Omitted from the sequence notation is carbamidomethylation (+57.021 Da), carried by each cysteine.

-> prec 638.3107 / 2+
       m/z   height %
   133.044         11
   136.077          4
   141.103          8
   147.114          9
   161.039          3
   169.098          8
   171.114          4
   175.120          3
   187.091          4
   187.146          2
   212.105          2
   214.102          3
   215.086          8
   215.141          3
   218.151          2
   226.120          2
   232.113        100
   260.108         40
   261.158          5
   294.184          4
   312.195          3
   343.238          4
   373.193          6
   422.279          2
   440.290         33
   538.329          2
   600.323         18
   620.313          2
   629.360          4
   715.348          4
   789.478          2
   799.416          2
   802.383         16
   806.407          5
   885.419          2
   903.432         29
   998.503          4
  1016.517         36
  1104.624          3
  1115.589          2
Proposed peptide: CVLTSDCPPVK - 99%
Formula: C53H90N14O18S2
Error: +5.4 ppm
Intensity explained: 80%
Backbone bonds with an ion: 9 of 10
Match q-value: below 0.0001
Stretches of unproven order: P9-V10
Identified fragments:
  147.114 y1
  343.238 y3
  440.290 y4
  600.323 y5
  715.348 y6
  802.383 y7
  903.432 y8
  1016.517 y9
  1115.589 y10
  260.108 b2
  373.193 b3
  422.279 y4-18
  885.419 y8-18
  998.503 y9-18
  133.044 a1
  232.113 a2
  187.146 LT-28 internal
  215.141 LT internal
  294.184 PPV internal

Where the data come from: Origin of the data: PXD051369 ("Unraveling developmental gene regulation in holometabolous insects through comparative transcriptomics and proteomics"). organism=Bombyx mori. Conditions of this sample: material: whole animal; time: egg, freshly laid (white); stage: egg. Enzyme used for proteolysis: trypsin. Recorded with HCD fragmentation (instrument: Orbitrap Exploris 480).